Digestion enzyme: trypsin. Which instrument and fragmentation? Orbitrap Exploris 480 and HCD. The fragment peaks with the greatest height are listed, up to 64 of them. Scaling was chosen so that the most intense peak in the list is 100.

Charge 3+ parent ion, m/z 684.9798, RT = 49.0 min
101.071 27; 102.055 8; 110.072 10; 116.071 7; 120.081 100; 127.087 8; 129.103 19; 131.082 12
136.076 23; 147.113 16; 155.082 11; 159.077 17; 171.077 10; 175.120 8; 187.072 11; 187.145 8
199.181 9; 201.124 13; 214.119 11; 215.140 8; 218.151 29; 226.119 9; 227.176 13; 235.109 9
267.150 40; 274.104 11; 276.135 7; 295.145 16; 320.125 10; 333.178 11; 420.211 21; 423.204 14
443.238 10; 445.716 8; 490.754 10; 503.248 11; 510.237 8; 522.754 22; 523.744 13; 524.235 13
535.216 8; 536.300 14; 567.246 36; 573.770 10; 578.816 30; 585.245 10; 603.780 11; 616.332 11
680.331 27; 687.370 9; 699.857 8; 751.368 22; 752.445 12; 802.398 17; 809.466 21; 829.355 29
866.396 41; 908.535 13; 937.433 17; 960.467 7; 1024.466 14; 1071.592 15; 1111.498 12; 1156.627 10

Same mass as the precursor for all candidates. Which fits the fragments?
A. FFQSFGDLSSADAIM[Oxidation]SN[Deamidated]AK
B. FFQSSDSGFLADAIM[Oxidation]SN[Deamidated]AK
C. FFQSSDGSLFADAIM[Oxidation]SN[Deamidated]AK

Final answer: A, FFQSFGDLSSADAIM[Oxidation]SN[Deamidated]AK. Ion matches (b and y): 15 for A, 12 for B and 12 for C.

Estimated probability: 99%
Identified fragments: 101.071 = Imm-Q; 120.081 = Imm-F; 129.103 = y(1)-H2O; 131.082 = int. SA-CO; 147.113 = y(1); 159.077 = int. SA; 187.072 = int. AD; 201.124 = y(2)-NH3; 218.151 = y(2); 235.109 = int. SF; 267.150 = a(2); 274.104 = int. SAD; 276.135 = int. FQ; 295.145 = b(2); 320.125 = int. FGD; 333.178 = y(3); 420.211 = y(4); 423.204 = b(3); 503.248 = y(5)-CH4SO; 510.237 = b(4); 567.246 = y(5); 616.332 = y(6)-CH4SO; 680.331 = y(6); 687.370 = y(7)-CH4SO; 751.368 = y(7); 802.398 = y(8)-CH4SO; 829.355 = b(7); 866.396 = y(8); 937.433 = y(9); 960.467 = y(10)-CH4SO; 1024.466 = y(10); 1111.498 = y(11)